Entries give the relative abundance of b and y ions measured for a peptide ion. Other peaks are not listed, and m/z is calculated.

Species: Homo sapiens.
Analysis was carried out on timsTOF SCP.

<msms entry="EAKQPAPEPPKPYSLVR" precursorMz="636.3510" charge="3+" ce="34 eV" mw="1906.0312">
<mz_array>277.650 313.169 329.182 361.695 431.761 457.241 474.303 480.287 528.814 554.293 587.317 593.335 625.330 635.843 637.367 641.861 677.380 717.375 722.383 725.906 734.420 760.891 789.936 851.426 853.983 862.515 959.567 1056.620 1185.663</mz_array>
<intensity_array>45 42 24 12 42 32 40 63 100 33 15 48 54 25 50 61 32 35 46 40 69 57 33 37 30 36 53 15 20</intensity_array>
<assignment>"b(5)^2+" "b(6)^2+" "b(3)" "b(7)^2+" "y(7)^2+" "b(4)" "y(4)" "y(8)^2+" "y(9)^2+" "b(5)" "b(11)^2+" "y(10)^2+" "b(6)" "b(12)^2+" "y(5)" "y(11)^2+" "y(12)^2+" "b(13)^2+" "b(7)" "y(13)^2+" "y(6)" "b(14)^2+" "y(14)^2+" "b(8)" "y(15)^2+" "y(7)" "y(8)" "y(9)" "y(10)"</assignment>
</msms>

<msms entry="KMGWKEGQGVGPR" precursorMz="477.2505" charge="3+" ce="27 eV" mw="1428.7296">
<mz_array>272.172 329.193 428.262 464.254 485.283 503.243 551.279 585.804 613.342 628.316 631.338 651.325 670.363 799.406 927.501</mz_array>
<intensity_array>83 30 76 66 23 61 22 46 46 100 56 84 79 95 25</intensity_array>
<assignment>"y(2)" "y(3)" "y(4)" "y(9)^2+" "y(5)" "b(4)" "b(10)^2+" "y(11)^2+" "y(6)" "b(12)^2+" "b(5)" "y(12)^2+" "y(7)" "y(8)" "y(9)"</assignment>
</msms>

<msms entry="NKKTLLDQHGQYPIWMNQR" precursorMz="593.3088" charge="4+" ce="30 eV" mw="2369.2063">
<mz_array>303.178 371.240 417.220 424.216 472.288 472.742 539.804 548.261 568.315 585.372 632.344 698.456 713.875 734.340 762.402 813.483 818.944 847.424</mz_array>
<intensity_array>48 41 80 57 37 75 47 75 48 16 100 21 69 68 21 21 44 38</intensity_array>
<assignment>"y(2)" "b(3)" "y(3)" "y(6)^2+" "b(4)" "y(7)^2+" "b(9)^2+" "y(4)" "b(10)^2+" "b(5)" "b(11)^2+" "b(6)" "b(12)^2+" "y(5)" "b(13)^2+" "b(7)" "b(14)^2+" "y(6)"</assignment>
</msms>

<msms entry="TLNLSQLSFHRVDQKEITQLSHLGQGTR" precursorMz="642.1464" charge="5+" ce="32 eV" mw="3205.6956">
<mz_array>329.182 428.225 442.266 484.767 518.268 599.320 631.352 655.862 698.888 720.384 768.411 784.431 820.431 848.460 855.443 968.527</mz_array>
<intensity_array>31 79 24 30 82 100 41 25 48 62 50 28 45 26 47 47</intensity_array>
<assignment>"b(3)" "y(8)^2+" "b(4)" "y(9)^2+" "y(5)" "y(11)^2+" "y(6)" "y(12)^2+" "b(12)^2+" "y(13)^2+" "y(7)" "y(14)^2+" "b(14)^2+" "y(15)^2+" "y(8)" "y(9)"</assignment>
</msms>

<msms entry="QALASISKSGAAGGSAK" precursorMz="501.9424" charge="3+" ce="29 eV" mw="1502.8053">
<mz_array>313.187 417.227 419.225 460.743 490.262 517.285 543.301 560.801 561.299 596.320 618.321 688.381 705.353 833.448 920.480</mz_array>
<intensity_array>29 100 24 49 87 66 10 73 35 83 45 23 39 44 18</intensity_array>
<assignment>"b(3)" "y(10)^2+" "y(5)" "y(11)^2+" "y(6)" "y(12)^2+" "b(12)^2+" "y(13)^2+" "y(7)" "y(14)^2+" "y(8)" "y(16)^2+" "y(9)" "y(10)" "y(11)"</assignment>
</msms>

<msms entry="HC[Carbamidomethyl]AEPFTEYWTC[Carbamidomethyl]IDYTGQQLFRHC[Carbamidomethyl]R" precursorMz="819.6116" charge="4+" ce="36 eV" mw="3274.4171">
<mz_array>298.097 298.118 335.150 369.134 371.652 388.193 422.176 472.209 486.698 498.177 508.764 568.229 601.304 628.310 651.828 661.269 711.793 733.359 742.298 790.873 843.345 847.415 848.350 888.462 927.430 972.388 977.954 1016.521 1070.994 1135.451 1152.526 1321.531</mz_array>
<intensity_array>28 19 10 12 19 21 19 30 15 41 18 19 26 13 25 12 17 36 21 100 10 30 28 14 61 6 21 9 21 23 19 11</intensity_array>
<assignment>"b(2)" "b(5)^2+" "y(2)" "b(3)" "b(6)^2+" "y(5)^2+" "b(7)^2+" "y(3)" "b(8)^2+" "b(4)" "y(7)^2+" "b(9)^2+" "y(9)^2+" "y(4)" "y(10)^2+" "b(10)^2+" "b(11)^2+" "y(11)^2+" "b(6)" "y(12)^2+" "b(7)" "y(13)^2+" "b(13)^2+" "y(6)" "y(14)^2+" "b(8)" "y(15)^2+" "y(7)" "y(16)^2+" "b(9)" "y(17)^2+" "b(10)"</assignment>
</msms>

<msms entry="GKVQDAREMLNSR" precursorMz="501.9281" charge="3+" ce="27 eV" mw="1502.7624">
<mz_array>262.151 285.192 376.194 378.212 413.251 442.733 453.235 488.753 489.278 528.278 546.267 610.296 620.318 659.830 749.361 755.416</mz_array>
<intensity_array>72 26 15 27 31 28 38 90 52 30 44 82 22 100 15 16</intensity_array>
<assignment>"y(2)" "b(3)" "y(3)" "b(7)^2+" "b(4)" "b(8)^2+" "y(7)^2+" "y(8)^2+" "y(4)" "b(5)" "y(9)^2+" "y(10)^2+" "y(5)" "y(11)^2+" "y(6)" "b(7)"</assignment>
</msms>

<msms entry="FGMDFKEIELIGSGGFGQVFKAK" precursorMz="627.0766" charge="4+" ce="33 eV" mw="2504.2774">
<mz_array>218.150 346.245 428.189 451.165 493.313 519.790 549.252 563.306 591.817 592.382 598.233 648.359 662.336 720.440 726.328 734.363 777.462 855.371 924.530 981.552 1097.497 1182.627 1210.581</mz_array>
<intensity_array>79 98 96 20 96 100 60 65 90 65 41 62 40 27 11 35 57 24 48 22 57 27 32</intensity_array>
<assignment>"y(2)" "y(3)" "b(7)^2+" "b(4)" "y(4)" "y(10)^2+" "b(9)^2+" "y(11)^2+" "y(12)^2+" "y(5)" "b(5)" "y(13)^2+" "b(11)^2+" "y(6)" "b(6)" "b(13)^2+" "y(7)" "b(7)" "y(8)" "y(9)" "b(9)" "y(12)" "b(10)"</assignment>
</msms>

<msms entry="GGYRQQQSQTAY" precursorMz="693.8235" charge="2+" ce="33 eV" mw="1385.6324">
<mz_array>278.114 354.166 434.215 482.225 562.273 690.332 697.315 818.390 905.422 1033.481 1109.533</mz_array>
<intensity_array>77 58 100 60 71 98 51 44 67 25 12</intensity_array>
<assignment>"b(3)" "y(3)" "b(4)" "y(4)" "b(5)" "b(6)" "y(6)" "b(7)" "b(8)" "b(9)" "y(9)"</assignment>
</msms>